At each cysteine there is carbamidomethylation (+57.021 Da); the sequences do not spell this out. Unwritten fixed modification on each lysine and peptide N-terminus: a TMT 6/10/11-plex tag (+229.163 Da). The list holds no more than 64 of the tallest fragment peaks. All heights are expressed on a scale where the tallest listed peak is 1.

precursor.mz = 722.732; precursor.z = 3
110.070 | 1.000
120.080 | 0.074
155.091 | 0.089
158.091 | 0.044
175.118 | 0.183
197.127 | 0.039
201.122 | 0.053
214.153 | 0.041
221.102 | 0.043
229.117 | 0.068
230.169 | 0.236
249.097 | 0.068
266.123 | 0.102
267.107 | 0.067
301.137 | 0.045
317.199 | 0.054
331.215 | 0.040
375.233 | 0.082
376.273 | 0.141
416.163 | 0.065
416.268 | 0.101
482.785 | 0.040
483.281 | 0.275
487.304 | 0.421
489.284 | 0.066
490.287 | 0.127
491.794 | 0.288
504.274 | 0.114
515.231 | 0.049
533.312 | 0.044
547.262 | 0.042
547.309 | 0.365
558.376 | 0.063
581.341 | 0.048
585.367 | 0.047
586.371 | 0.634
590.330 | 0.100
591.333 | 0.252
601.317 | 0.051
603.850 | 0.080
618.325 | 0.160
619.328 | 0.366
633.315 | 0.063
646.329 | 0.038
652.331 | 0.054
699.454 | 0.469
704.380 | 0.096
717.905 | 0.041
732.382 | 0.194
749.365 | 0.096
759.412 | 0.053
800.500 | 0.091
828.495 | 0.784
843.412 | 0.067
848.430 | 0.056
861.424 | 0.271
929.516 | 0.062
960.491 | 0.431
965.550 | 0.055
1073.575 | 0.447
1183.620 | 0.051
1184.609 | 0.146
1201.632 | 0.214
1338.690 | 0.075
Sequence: SVAVLEHQLVEVEETVR
ID confidence: confident, 99%
Modified residues: only the fixed ones
Molecular formula: C92[13C]4H161N24[15N]O31
Bond coverage: 15 of 16
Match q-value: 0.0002
Precursor neutral mass: 2165.174 Da
Order not fixed by the main ion series: T15-V16
Fragment ions: {"110.070": "immonium H", "828.495": "b6", "586.371": "b4", "699.454": "b5", "1073.575": "y9", "960.491": "y8", "487.304": "b3", "547.309": "b8²⁺", "483.281": "b7²⁺", "861.424": "y7", "230.169": "cleaved tag", "1201.632": "y10", "732.382": "y6", "175.118": "y1", "1184.609": "y10-NH3", "504.274": "y4", "266.123": "int HQ", "416.268": "b2", "800.500": "a6", "375.233": "y3", "603.850": "b9²⁺", "1338.690": "y11", "249.097": "int EH-H2O", "229.117": "int VE", "267.107": "int EH", "843.412": "y7-H2O", "558.376": "a4", "633.315": "y5", "965.550": "b7", "317.199": "b1", "201.122": "int TV", "1183.620": "y10-H2O", "601.317": "y10²⁺", "158.091": "y1-NH3", "717.905": "b11²⁺"}

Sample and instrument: Enzyme used for proteolysis: trypsin. Fragmentation = HCD.